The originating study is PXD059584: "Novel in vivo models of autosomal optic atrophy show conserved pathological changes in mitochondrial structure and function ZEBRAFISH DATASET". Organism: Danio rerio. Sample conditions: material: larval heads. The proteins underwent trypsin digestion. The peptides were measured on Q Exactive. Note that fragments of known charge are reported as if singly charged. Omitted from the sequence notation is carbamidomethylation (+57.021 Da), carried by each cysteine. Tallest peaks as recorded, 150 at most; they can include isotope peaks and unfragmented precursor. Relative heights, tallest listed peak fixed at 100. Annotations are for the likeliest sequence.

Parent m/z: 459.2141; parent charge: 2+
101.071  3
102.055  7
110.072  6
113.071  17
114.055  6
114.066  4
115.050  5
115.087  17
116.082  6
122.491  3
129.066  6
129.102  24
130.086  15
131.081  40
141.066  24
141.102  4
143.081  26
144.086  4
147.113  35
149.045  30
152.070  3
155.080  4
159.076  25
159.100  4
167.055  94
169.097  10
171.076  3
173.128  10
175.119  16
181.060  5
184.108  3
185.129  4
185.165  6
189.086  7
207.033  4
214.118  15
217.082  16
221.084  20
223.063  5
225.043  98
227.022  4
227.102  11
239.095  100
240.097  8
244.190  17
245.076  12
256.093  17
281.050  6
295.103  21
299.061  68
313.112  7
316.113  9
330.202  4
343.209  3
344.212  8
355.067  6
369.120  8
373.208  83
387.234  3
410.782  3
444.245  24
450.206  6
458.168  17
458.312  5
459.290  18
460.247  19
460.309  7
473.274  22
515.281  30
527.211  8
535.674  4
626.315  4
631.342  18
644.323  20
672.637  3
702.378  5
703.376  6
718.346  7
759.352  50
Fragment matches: y3 = 373.208; y7 = 759.352; a2 = 131.081; y1 = 147.113; y5 = 515.281; b2 = 159.076; b2-H2O = 141.066; y4 = 444.245; y1-H2O = 129.102; y6 = 644.323; b3-H2O = 256.093; y1-NH3 = 130.086; internal-DEA = 316.113; b6-H2O = 527.211; immonium E = 102.055; precursor-H2O++ = 450.206; y6-H2O = 626.315
Peptide: GTDEAAPEK
ID confidence: almost certain, 99%
Other possibilities: -
Molecular formula: C37H60N10O17 | Theoretical neutral mass: 916.4138 Da | Precursor error: -0.2 ppm | Cleavages seen: 6 of 8 | Taxon: Danio rerio